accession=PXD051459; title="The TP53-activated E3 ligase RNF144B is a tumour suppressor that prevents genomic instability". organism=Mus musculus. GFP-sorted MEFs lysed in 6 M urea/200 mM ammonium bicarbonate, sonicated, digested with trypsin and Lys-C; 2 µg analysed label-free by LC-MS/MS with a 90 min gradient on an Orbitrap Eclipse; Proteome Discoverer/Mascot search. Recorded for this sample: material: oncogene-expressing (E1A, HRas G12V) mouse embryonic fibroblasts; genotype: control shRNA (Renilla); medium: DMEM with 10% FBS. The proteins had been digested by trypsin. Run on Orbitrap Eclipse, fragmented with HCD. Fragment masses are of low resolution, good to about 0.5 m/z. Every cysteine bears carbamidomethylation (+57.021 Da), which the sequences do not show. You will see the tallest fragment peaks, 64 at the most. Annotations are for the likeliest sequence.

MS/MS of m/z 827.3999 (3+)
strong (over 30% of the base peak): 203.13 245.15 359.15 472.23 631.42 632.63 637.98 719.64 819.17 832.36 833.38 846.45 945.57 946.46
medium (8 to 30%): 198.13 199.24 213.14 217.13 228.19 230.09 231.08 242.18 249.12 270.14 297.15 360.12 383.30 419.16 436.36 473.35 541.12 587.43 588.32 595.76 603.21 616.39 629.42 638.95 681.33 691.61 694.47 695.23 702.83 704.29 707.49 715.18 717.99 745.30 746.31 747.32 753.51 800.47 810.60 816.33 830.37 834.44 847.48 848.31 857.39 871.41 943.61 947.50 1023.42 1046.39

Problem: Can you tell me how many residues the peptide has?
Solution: The peptide is 21 residues long.

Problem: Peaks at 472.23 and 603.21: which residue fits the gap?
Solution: Taking the difference yields 130.98, in agreement with methionine (M), residue mass 131.04.

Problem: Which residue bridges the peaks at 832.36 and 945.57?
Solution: The separation is 113.21, consistent with leucine or isoleucine (L/I) at residue mass 113.08.

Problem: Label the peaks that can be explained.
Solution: 419.16 -> y3; 631.42 -> y5; 745.30 -> y6; 832.36 -> y7; 945.57 -> y8; 359.15 -> b3; 472.23 -> b4; 603.21 -> b5; 846.45 -> b7; 943.61 -> b8; 702.83 -> b12²⁺; 213.14 -> b2-H2O; 203.13 -> a2; 360.12 -> b3 isotope; 833.38 -> y7 isotope; 847.48 -> b7 isotope

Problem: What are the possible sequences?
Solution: MVQIMENPFVQSMLSNPDLMR
Estimated confidence: very high, 99%
Not ruled out: none close

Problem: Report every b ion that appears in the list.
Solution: b3, b4, b5, b7, b8 and b12.

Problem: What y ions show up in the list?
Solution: y3, y5, y6, y7 and y8.

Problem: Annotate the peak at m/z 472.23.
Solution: Ion: b4. m/z: 472.23. Corresponds to the first 4 residues (MVQI), charge 1+.